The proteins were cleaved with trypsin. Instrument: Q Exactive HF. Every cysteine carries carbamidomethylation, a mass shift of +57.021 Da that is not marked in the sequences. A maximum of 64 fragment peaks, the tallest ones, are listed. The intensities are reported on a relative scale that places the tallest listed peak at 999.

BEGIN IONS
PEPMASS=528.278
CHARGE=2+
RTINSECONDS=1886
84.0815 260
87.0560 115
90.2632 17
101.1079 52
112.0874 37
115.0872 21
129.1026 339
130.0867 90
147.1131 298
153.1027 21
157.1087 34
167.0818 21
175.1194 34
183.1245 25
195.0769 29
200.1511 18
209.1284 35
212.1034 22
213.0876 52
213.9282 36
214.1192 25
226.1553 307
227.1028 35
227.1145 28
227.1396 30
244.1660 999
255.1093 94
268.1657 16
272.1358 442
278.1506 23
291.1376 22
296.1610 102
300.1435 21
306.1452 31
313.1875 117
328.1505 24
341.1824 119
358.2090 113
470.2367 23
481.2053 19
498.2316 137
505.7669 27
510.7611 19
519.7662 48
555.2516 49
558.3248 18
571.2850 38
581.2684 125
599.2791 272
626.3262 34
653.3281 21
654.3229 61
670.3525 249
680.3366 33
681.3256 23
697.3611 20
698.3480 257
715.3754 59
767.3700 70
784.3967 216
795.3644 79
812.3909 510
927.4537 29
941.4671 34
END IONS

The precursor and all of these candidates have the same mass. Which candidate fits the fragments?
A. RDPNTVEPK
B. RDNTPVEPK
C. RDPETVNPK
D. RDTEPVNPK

Answer: C

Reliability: 0.99
Peak identities:
147.11,y1 +K
244.17,y2 +P
358.21,y3 +N
558.32,y5 +TV
272.14,b2 +RD
498.23,b4 +PE
599.28,b5 +T
300.14,b5(2+)
698.35,b6 +V
812.39,b7 +N
129.10,y1-H2O
130.09,y1-NH3
226.16,y2-H2O
227.14,y2-NH3
341.18,y3-NH3
255.11,b2-NH3
481.21,b4-NH3
581.27,b5-H2O
291.14,b5-H2O(2+)
680.34,b6-H2O
681.33,b6-NH3
795.36,b7-NH3
470.24,a4
571.29,a5
670.35,a6
784.40,a7
519.77,parent-NH3(2+)
212.10,NP internal
213.09,DP internal
214.12,VN internal
227.10,PE internal
328.15,PET internal
84.08,imm. K-NH3
87.06,imm. N
101.11,imm. K
112.09,imm. R-NH3